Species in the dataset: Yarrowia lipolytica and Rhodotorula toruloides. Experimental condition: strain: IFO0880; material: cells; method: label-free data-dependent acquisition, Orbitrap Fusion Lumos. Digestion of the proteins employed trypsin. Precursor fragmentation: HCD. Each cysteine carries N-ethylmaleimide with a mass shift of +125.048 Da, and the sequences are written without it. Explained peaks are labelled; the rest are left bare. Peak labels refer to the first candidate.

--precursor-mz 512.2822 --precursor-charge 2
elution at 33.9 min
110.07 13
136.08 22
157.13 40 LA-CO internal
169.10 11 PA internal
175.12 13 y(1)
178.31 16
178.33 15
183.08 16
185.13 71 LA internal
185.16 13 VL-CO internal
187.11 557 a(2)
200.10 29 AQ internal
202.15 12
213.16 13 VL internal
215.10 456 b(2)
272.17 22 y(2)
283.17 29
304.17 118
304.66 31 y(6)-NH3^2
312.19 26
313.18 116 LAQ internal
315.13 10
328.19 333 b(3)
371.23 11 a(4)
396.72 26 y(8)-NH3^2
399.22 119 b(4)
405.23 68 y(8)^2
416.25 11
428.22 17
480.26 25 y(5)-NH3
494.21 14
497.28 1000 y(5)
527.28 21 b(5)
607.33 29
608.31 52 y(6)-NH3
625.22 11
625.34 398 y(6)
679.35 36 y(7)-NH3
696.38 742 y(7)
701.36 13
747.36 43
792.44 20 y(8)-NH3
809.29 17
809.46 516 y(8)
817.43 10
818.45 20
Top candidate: DVLAQPAGPR
Estimated probability: 0.99
Mods: none | Theoretical neutral mass: 1022.5509 Da | Mass error: -1.0 ppm | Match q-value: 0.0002 | Neutral mass: 1022.550 Da | Order not shown by the fragments: D1-V2, P6-G8